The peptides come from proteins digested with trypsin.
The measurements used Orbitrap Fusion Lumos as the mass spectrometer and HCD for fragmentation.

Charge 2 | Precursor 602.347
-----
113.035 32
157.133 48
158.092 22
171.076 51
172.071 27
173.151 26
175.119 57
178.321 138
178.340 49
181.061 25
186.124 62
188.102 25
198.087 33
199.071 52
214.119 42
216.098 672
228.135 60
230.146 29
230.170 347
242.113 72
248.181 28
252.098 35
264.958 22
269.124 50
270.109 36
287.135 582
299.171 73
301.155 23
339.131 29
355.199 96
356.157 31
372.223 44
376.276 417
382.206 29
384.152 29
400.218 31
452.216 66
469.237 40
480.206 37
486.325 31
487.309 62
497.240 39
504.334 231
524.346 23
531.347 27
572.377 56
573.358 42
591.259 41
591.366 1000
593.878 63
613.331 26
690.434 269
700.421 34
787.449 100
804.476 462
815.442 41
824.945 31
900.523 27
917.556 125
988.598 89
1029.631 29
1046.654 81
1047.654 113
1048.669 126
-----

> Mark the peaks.
186.124 internal NV-CO, 188.102 a2, 198.087 b2-H2O, 199.071 b2-NH3, 214.119 internal NV, 216.098 b2, 228.135 internal LN, 230.170 cleaved tag, 269.124 b3-H2O, 270.109 b3-NH3, 287.135 b3, 299.171 internal NAL, 372.223 a4, 376.276 y1, 382.206 b4-H2O, 400.218 b4, 486.325 y2-H2O, 487.309 y2-NH3, 497.240 b5-NH3, 504.334 y2, 573.358 y3-H2O, 591.366 y3, 613.331 b6, 690.434 y4, 787.449 y5-NH3, 804.476 y5, 917.556 y6, 988.598 y7

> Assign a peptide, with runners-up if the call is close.
TNALNVSQK[+229.1629]
Est. probability: 99%

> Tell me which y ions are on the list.
y1, y2, y3, y4, y5, y6 and y7.

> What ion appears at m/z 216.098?
The ion observed at m/z 216.098 is b2. It represents the first 2 residues (TN), charge 1+.

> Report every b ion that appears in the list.
b2, b3, b4 and b6.

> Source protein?
BRISC and BRCA1-A complex member 1 (BABAM1, Q9NWV8), residues 118 to 126.